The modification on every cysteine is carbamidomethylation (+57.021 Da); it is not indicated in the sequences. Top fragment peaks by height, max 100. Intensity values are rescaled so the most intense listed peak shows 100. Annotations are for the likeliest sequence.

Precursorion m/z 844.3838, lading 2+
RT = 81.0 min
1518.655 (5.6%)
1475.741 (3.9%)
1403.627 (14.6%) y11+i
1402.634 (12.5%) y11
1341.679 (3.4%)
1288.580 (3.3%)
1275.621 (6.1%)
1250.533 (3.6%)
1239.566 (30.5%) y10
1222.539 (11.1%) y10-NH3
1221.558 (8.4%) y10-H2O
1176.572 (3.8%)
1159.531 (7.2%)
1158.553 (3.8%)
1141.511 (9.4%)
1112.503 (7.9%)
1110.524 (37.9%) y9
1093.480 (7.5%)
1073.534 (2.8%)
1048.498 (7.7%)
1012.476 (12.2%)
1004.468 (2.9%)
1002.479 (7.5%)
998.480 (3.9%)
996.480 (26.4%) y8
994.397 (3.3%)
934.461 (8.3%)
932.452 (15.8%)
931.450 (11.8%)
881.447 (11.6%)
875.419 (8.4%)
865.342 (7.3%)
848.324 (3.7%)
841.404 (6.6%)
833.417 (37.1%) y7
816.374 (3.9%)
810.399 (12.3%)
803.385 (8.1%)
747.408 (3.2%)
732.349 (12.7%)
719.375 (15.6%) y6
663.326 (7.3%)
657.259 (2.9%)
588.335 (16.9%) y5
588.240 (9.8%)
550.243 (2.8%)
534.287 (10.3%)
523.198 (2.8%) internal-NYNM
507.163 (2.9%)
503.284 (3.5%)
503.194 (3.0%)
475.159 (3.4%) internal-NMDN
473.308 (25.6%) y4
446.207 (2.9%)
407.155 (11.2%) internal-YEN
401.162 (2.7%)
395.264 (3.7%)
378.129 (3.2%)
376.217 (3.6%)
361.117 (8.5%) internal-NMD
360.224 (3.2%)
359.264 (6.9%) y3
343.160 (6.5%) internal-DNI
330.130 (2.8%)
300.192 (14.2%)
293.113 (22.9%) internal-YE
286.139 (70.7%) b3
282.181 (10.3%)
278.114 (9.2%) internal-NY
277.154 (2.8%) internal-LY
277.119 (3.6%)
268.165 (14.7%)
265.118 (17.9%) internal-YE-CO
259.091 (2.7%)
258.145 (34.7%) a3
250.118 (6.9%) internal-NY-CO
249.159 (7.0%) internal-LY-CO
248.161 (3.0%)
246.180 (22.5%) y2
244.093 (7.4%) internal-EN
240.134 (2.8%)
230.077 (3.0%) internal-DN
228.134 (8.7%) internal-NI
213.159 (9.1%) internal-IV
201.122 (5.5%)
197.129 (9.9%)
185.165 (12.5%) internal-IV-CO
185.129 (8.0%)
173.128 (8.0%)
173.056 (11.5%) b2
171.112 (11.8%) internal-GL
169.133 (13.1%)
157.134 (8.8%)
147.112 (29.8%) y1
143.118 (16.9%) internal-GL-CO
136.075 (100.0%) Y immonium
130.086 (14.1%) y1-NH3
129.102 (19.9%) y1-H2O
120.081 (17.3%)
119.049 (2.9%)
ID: DGLYENYNMDNIVK (confidence 99%)
Modifications: none
Cleavages seen: 12 of 13
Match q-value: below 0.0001
Precursor neutral mass: 1686.753 Da
Likely co-fragmented peptide: AIEEEFGVTAAAPVAAAGAAGGEEAAAK (3+, m/z 843.75): 185.129 is b2, 360.224 is y4, 732.349 is y8, 803.385 is y9, 875.419 is b8, 931.450 is y11, 1002.479 is y12

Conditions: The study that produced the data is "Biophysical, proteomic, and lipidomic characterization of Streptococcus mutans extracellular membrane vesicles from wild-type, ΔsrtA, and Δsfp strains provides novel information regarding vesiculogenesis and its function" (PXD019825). Sampled organism(s): Streptococcus mutans serotype C. Recorded for this sample: material: cytoplasmic membrane; medium: Terleckyj defined medium; genotype: srtA deletion. Digestion enzyme: trypsin. MS used: Q Exactive HF.